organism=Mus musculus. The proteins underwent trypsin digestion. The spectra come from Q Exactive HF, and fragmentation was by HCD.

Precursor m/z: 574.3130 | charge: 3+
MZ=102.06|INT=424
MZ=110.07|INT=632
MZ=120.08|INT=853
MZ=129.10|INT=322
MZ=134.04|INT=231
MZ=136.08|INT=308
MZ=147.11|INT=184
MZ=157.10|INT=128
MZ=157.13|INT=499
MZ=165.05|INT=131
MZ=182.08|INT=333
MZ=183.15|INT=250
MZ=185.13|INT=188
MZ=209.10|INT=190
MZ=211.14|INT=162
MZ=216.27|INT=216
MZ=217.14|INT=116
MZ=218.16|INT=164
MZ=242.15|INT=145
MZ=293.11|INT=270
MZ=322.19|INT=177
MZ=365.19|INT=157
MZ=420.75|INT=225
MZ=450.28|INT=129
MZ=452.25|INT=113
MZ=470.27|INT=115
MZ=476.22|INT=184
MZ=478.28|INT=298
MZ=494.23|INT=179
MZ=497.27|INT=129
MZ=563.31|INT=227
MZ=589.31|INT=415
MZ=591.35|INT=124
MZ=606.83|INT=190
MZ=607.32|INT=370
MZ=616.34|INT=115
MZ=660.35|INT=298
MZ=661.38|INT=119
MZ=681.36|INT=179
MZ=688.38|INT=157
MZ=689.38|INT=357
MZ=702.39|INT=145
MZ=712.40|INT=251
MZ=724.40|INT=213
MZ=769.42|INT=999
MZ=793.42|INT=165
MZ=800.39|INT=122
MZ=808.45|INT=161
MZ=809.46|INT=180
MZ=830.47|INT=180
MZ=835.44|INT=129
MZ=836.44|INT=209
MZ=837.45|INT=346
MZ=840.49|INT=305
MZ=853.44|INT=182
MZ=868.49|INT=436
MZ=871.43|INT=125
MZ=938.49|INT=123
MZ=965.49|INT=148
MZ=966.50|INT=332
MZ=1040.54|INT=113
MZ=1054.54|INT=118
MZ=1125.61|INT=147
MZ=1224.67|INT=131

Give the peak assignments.
y1: 134.04
y4: 497.27
y7: 724.40
y8: 853.44
b2: 185.13
b4: 470.27
b6: 712.40
b7: 769.42
b8: 868.49
b10: 1054.54
b12: 1224.67
b13++: 681.36
y8-H2O: 835.44
a2: 157.13
a8: 840.49
AHI internal: 322.19
imm E: 102.06
imm H: 110.07

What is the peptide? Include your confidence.
ALERLEGVEGVAHIID, probability 0.99

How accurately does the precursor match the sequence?
By calculation the m/z is 574.3125, which means an error of +0.9 ppm.

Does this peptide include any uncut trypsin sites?
It contains 1, located after R4.